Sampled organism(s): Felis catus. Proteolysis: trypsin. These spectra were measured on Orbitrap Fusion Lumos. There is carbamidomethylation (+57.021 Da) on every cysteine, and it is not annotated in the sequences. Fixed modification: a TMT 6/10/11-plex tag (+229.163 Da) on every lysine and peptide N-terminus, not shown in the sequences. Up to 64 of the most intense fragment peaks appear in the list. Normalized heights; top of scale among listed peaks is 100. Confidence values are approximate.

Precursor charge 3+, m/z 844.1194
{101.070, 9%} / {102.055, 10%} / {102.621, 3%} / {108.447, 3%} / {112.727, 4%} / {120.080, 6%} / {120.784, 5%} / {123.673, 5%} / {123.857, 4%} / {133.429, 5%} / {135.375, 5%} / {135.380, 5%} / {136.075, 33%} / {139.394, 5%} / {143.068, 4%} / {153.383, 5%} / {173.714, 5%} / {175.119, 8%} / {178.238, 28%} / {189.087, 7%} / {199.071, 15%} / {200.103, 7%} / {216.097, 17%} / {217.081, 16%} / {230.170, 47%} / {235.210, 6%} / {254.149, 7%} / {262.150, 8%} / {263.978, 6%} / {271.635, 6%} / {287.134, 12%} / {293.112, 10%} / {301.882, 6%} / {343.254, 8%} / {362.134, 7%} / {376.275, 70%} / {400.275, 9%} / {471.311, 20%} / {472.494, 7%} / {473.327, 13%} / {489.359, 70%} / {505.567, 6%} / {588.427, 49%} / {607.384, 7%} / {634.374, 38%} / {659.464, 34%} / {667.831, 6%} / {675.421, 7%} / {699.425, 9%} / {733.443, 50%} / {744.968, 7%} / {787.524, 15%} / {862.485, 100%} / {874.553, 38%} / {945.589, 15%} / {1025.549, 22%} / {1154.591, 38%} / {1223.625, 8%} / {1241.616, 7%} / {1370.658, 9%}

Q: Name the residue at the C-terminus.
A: Residue: lysine (K).

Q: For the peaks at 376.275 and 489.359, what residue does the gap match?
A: The interval measures 113.084 and matches leucine or isoleucine (L/I), residue mass 113.084.

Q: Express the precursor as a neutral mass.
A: From (m/z − 1.00728) × 3 we get 2529.336 Da.

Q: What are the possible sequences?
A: GLAYVEYESESQASQAVLK
Probability correct: 99%
Next best: none close

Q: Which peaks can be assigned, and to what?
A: 376.275 y1+, 489.359 y2+, 588.427 y3+, 659.464 y4+, 787.524 y5+, 874.553 y6+, 945.589 y7+, 400.275 b2+, 471.311 b3+, 634.374 b4+, 733.443 b5+, 862.485 b6+, 1025.549 b7+, 1154.591 b8+, 1241.616 b9+, 1370.658 b10+, 189.087 internal ES-CO, 199.071 internal ES-H2O, 200.103 internal QA, 216.097 internal SQ, 217.081 internal ES, 287.134 internal SQA, 293.112 internal EY, 101.070 immonium Q, 102.055 immonium E, 136.075 immonium Y, 230.170 whole tag

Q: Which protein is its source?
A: RRM domain-containing protein (SART3, A0ABI8A6E9), residues 938 to 956.

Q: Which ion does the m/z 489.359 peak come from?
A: m/z 489.359 is identified as y2+, representing the last 2 residues (LK), charge 1+.

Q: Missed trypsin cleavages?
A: It has none.